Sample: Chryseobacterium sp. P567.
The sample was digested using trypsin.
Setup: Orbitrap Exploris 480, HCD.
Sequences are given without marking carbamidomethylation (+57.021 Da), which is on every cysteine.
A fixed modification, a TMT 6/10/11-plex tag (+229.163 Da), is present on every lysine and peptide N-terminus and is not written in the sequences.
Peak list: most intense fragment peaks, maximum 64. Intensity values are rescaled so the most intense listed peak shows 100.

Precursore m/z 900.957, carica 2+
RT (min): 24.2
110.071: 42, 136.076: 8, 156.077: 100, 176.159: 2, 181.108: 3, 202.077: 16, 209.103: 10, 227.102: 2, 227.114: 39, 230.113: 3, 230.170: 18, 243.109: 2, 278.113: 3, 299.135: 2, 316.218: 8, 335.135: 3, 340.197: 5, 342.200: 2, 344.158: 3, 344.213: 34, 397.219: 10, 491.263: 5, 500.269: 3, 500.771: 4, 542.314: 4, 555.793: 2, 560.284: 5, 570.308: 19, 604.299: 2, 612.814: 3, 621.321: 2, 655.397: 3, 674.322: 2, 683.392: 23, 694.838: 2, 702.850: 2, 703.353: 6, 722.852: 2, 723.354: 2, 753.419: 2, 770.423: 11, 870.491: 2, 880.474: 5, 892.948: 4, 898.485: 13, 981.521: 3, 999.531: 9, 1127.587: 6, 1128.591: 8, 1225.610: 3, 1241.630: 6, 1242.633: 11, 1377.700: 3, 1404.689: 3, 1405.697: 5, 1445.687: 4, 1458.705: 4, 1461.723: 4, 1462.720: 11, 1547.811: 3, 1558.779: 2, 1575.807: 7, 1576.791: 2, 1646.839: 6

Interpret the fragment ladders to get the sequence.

Precursor at m/z 900.957 and 2+, hence neutral mass 1799.899 Da.

Start at 19.018 (water plus a proton) and follow the y series from the C-terminus:
y1 156.077: +137.059 = H
y2 227.114: +71.037 = A
y3 340.197: +113.083 = L/I
y4 397.219: +57.022 = G
y5 560.284: +163.065 = Y
y6 674.322: +114.038 = N
Between the last y ion and the whole peptide (MH+): 1126.58 = a gap (residues unknown)

From a start of one proton (1.007), the b ions read from the N-terminal end:
b1 344.213: +343.206 = N with the terminal +229.16
b3 570.308: +226.095 = a gap consistent with E + P
b4 683.392: +113.084 = L/I
b5 770.423: +87.031 = S
b6 898.485: +128.062 = Q
b7 999.531: +101.046 = T
b8 1127.587: +128.056 = Q
b9 1241.630: +114.043 = N
b10 1404.689: +163.059 = Y
b11 1461.723: +57.034 = G
Whole peptide (MH+, less water) minus the last b ion: 321.17 = a gap (residues unknown)

Putting the steps together: N(226.095 Da)LSQTQNYGLAH. This is not a full sequence. Read L as L or I.

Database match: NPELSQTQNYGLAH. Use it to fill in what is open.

- PE: calculated 226.095, observed 226.095
Its calculated mass is 1799.901 Da, and the precursor gives 1799.899.

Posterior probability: 99%
Identified fragments:
110.07 immonium H
136.08 immonium Y
156.08 y1
209.10 y2-18
227.10 internal PE
227.11 y2
230.11 internal QT
230.17 cleaved tag
243.11 internal QN
278.11 internal NY
316.22 a1
335.14 internal NYG
340.20 y3
344.16 internal TQN
344.21 b1
397.22 y4
542.31 a3
560.28 y5
570.31 b3
655.40 a4
674.32 y6
683.39 b4
770.42 b5
870.49 a6
880.47 b6-18
898.49 b6
981.52 b7-18
999.53 b7
1127.59 b8
1128.59 b8+i
1241.63 b9
1404.69 b10
1461.72 b11